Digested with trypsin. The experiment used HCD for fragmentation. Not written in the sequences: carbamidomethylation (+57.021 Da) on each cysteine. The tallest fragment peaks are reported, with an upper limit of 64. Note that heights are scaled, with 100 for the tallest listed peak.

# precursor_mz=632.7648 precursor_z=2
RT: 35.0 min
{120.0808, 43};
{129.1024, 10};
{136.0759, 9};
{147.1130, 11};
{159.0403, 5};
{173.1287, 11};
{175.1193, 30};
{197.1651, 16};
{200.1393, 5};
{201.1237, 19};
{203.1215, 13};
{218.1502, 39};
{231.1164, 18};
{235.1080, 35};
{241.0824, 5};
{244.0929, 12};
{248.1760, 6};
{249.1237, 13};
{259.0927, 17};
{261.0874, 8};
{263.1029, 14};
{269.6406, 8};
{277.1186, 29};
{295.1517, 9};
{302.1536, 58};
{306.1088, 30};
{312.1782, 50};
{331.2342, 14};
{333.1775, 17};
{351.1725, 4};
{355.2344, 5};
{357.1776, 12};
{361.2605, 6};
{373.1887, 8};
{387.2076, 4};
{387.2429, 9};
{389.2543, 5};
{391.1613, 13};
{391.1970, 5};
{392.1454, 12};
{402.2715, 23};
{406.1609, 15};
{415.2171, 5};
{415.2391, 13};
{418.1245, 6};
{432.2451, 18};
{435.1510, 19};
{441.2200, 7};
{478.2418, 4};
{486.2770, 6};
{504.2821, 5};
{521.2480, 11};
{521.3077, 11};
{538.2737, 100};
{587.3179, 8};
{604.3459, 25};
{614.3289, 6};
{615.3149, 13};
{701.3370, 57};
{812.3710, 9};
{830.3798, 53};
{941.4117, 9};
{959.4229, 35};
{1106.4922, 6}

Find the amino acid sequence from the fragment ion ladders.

Precursor: m/z 632.7648; charge: 2+; neutral mass: 1263.515 Da.

Beginning at water plus a proton (19.018), read the y ions from the C-terminus:
y1 175.1193: +156.1015 = R
y2 312.1782: +137.0589 = H
y3 441.2200: +129.0418 = E
y4 538.2737: +97.0537 = P
y5 701.3370: +163.0633 = Y
y6 830.3798: +129.0428 = E
y7 959.4229: +129.0431 = E
y8 1106.4922: +147.0693 = F
Gap between the last y ion and the whole peptide (MH+): 158.03 = D with the terminal +43.01

Stepping through the b ions from the N-terminus, beginning from a proton (1.007):
b1 159.0403: +158.0330 = D with the terminal +43.01
b2 306.1088: +147.0685 = F
b3 435.1510: +129.0422 = E

Record: peptide (carb)-DFEEYPEHR, matched; mass 1263.516 Da, calculated.

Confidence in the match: secure, 99%
Interpreted peaks: 120.0808 Imm-F, 136.0759 Imm-Y, 159.0403 b1, 175.1193 y1, 241.0824 EE-H2O internal, 249.1237 FE-CO internal, 259.0927 EE internal, 269.6406 y4 2+, 277.1186 FE internal, 295.1517 y2-NH3, 306.1088 b2, 312.1782 y2, 351.1725 y5 2+, 406.1609 FEE internal, 435.1510 b3, 441.2200 y3, 521.2480 y4-NH3, 538.2737 y4, 701.3370 y5, 812.3710 y6-H2O, 830.3798 y6, 941.4117 y7-H2O, 959.4229 y7, 1106.4922 y8